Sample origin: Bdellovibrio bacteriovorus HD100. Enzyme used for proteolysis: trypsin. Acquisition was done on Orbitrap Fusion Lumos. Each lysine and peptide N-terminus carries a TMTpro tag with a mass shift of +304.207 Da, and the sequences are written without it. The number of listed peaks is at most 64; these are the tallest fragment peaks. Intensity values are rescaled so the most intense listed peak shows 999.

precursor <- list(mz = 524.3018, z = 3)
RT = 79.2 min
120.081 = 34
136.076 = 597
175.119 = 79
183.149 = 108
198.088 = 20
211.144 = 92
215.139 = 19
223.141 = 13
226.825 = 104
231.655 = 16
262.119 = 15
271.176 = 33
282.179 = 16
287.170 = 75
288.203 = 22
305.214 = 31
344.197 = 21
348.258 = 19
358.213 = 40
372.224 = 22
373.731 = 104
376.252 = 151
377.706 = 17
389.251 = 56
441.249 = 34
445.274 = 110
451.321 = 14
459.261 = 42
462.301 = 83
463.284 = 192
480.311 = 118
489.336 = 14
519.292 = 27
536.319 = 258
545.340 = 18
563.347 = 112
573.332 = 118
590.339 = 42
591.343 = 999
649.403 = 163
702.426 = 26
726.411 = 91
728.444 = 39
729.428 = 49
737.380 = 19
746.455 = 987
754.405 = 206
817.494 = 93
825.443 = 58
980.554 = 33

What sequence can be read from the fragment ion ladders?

The precursor sits at m/z 524.3018 with charge 3+, so the neutral mass is 1569.884 Da.

Reading from the C-terminal end, the y series starts at water plus a proton (19.018):
y1 175.119: +156.101 = R
y2 288.203: +113.084 = L/I
y3 389.251: +101.048 = T
y4 536.319: +147.068 = F
y5 649.403: +113.084 = L/I
y6 746.455: +97.052 = P
y7 817.494: +71.039 = A
y8 980.554: +163.060 = Y
From the end of the y ladder to the whole peptide (MH+): 590.34 = a gap (residues unknown)

b ions: N-terminus first, starting mass one proton (1.007):
b1 376.252: +375.245 = A with the terminal +304.21
b2 463.284: +87.032 = S
b3 591.343: +128.059 = Q
b4 754.405: +163.062 = Y
b5 825.443: +71.038 = A

The matched peptide is ASQYAPLFTLR, calculated mass 1569.884 Da. The steps do not tell L from I, so the letters chosen there are not shown by the ladders.

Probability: 0.99
Fragment assignments: 591.343 b3, 746.455 y6, 136.076 imm(Y), 536.319 y4, 754.405 b4, 463.284 b2, 649.403 y5, 376.252 b1, 573.332 b3-H2O, 563.347 a3, 445.274 b2-H2O, 183.149 PL-CO internal, 373.731 y6²⁺, 817.494 y7, 211.144 PL internal, 726.411 a4, 175.119 y1, 825.443 b5, 389.251 y3, 729.428 y6-NH3, 459.261 PLFT internal, 358.213 PLF internal, 728.444 y6-H2O, 120.081 imm(F), 980.554 y8, 271.176 y2-NH3, 305.214 intact tag, 519.292 y4-NH3, 372.224 y3-NH3, 288.203 y2, 737.380 b4-NH3, 215.139 TL internal, 348.258 a1, 282.179 APL internal